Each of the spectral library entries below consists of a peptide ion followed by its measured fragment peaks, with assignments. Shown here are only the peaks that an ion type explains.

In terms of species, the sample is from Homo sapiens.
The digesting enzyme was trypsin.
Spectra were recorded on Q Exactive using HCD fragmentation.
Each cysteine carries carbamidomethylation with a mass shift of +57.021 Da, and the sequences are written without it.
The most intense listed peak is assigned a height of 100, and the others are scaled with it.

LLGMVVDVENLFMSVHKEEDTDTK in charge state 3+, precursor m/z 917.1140
199.180, 100 (a2)
284.196, 78 (b3)
1118.528, 66 (y19++)
227.175, 56 (b2)
1262.088, 45 (y22++)
1068.993, 42 (y18++)
248.160, 37 (y2)
1168.059, 36 (y20++)
110.071, 34 (H immonium)
129.102, 32 (y1-H2O)
288.137, 29 (internal GMV)
189.068, 27 (internal GM)
514.306, 24 (b5)
187.107, 20 (internal SV)
120.080, 20 (F immonium)
1102.497, 19 (y9)
147.112, 19 (y1)
215.101, 19 (internal VD)
415.235, 17 (b4)
841.729, 16 (y22+++)
401.220, 16 (internal LGMV)
314.171, 15 (internal VVD)
161.074, 15 (internal GM-CO)
266.160, 14 (internal HK)
1566.699, 14 (y13)
961.944, 13 (y16++)
965.444, 13 (y8)
302.151, 13 (internal LGM)
1288.602, 12 (y11)
244.092, 12 (internal EN)
464.235, 12 (y4)
1011.482, 12 (y17++)
837.341, 11 (y7)
911.445, 11 (precursor-NH3+++)
1419.636, 10 (y12)
613.376, 10 (b6)
486.311, 9 (a5)
897.422, 9 (y15++)
130.086, 8 (y1-NH3)
ID confidence: very high

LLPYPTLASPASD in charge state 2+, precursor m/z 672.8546
221.076, 100 (y2)
389.165, 98 (y4)
476.196, 60 (y5)
233.128, 59 (internal PY-CO)
169.097, 49 (internal PA)
199.180, 48 (a2)
261.123, 42 (internal PY)
134.044, 39 (y1)
256.128, 39 (internal ASP)
858.416, 38 (y9)
227.175, 34 (b2)
141.102, 33 (internal PA-CO)
643.343, 29 (internal PYPTLA)
869.509, 27 (b8)
1124.629, 26 (b11)
956.542, 24 (b9)
181.096, 22 (internal PT-H2O)
371.155, 21 (y4-H2O)
136.075, 19 (Y immonium)
199.107, 18 (internal PT)
294.180, 17 (internal PTL-H2O)
185.091, 17 (internal SP)
159.075, 16 (internal AS)
798.474, 16 (b7)
383.229, 15 (internal PTLA)
1118.530, 15 (y11)
312.191, 15 (internal PTL)
547.232, 15 (y6)
203.065, 14 (y2-H2O)
171.112, 12 (internal PT-CO)
183.148, 12 (internal LP-CO)
324.228, 11 (b3)
157.097, 11 (internal SP-CO)
685.384, 10 (b6)
572.307, 10 (internal PYPTL)
343.160, 10 (internal SPAS)
487.288, 9 (b4)
238.117, 9 (internal ASP-H2O)
938.527, 9 (b9-H2O)
211.143, 8 (internal LP)
840.402, 8 (y9-H2O)
459.294, 7 (a4)
292.112, 6 (y3)
660.311, 6 (y7)
274.102, 6 (y3-H2O)
ID confidence: very high

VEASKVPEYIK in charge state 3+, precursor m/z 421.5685
129.102, 100 (y1-H2O)
517.796, 45 (y9++)
147.112, 36 (y1)
136.075, 35 (Y immonium)
201.123, 30 (a2)
130.086, 28 (y1-NH3)
649.352, 26 (y5)
582.318, 24 (y10++)
229.117, 20 (b2)
390.165, 12 (internal PEY)
423.256, 10 (y3)
573.305, 8 (y10-H2O++)
748.420, 6 (y6)
497.268, 6 (b5-H2O)
325.181, 6 (y5++)
386.239, 5 (internal ASKV)
260.198, 5 (y2)
287.172, 4 (internal ASK)
482.280, 4 (y8++)
ID confidence: very high

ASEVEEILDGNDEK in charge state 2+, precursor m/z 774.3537
790.354, 100 (y7)
677.270, 87 (y6)
270.107, 80 (b3-H2O)
1161.521, 71 (y10)
562.244, 60 (y5)
288.118, 56 (b3)
1032.479, 49 (y9)
903.437, 46 (y8)
758.353, 38 (b7)
141.065, 38 (b2-H2O)
387.186, 32 (b4)
229.117, 31 (internal EV)
645.270, 30 (b6)
159.076, 28 (b2)
259.092, 25 (internal EE)
1260.591, 22 (y11)
765.848, 22 (precursor-NH3++)
199.070, 21 (internal SE-H2O)
276.154, 21 (y2)
147.112, 21 (y1)
871.437, 20 (b8)
201.123, 20 (internal EV-CO)
516.227, 19 (b5)
217.081, 18 (internal SE)
258.144, 18 (y2-H2O)
129.102, 17 (y1-H2O)
765.347, 15 (precursor-H2O++)
131.081, 15 (a2)
391.182, 15 (y3)
358.161, 14 (internal EVE)
316.148, 11 (internal SEV)
287.098, 11 (internal DGN)
986.463, 11 (b9)
498.218, 10 (b5-H2O)
740.344, 10 (b7-H2O)
505.226, 10 (y4)
1143.516, 9 (y10-H2O)
627.257, 9 (b6-H2O)
402.125, 9 (internal DGND)
241.081, 8 (internal EE-H2O)
1144.495, 8 (y10-NH3)
130.086, 7 (y1-NH3)
695.317, 7 (y12++)
659.256, 6 (y6-H2O)
772.346, 6 (y7-H2O)
369.172, 6 (b4-H2O)
211.106, 5 (internal EV-H2O)
372.173, 5 (internal EEI)
231.096, 5 (internal EE-CO)
660.240, 5 (y6-NH3)
ID confidence: very high